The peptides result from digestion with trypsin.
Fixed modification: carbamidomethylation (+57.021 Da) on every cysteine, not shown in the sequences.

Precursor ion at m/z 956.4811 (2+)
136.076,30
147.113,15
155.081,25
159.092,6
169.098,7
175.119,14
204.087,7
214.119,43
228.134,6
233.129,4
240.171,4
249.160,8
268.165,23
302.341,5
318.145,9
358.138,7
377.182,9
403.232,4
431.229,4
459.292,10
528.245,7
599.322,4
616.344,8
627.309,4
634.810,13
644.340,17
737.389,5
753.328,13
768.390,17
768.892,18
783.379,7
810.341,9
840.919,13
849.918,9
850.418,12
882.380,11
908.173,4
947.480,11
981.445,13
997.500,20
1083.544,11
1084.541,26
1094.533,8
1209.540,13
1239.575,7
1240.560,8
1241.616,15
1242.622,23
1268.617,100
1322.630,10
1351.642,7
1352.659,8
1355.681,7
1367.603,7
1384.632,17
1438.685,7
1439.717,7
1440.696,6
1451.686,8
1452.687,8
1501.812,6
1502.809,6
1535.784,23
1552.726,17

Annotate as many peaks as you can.
ion	m/z
immonium Y	136.076
y1	147.113
int PG	155.081
b2	214.119
int PGL	268.165
int YPG	318.145
b3	377.182
int YPGL	431.229
y4	459.292
a6	616.344
b6-17	627.309
y11^2+	634.810
b6	644.340
y6	737.389
y14^2+	768.390
y14^2+ isotope	768.892
y15-18^2+	840.919
y15^2+	849.918
y15^2+ isotope	850.418
precursor-18^2+	947.480
y8	997.500
y9	1084.541
y11	1268.617
y14	1535.784

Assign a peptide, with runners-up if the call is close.
VNYPGLPSSPYYDLAQK (0.99)

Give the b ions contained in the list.
b2, b3 and b6.

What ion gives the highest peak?
Assignment for m/z 1268.617: y11, i.e. the last 11 residues (PSSPYYDLAQK), charge 1+.

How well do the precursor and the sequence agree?
theoretical_mz=956.4780; error=+3.3 ppm.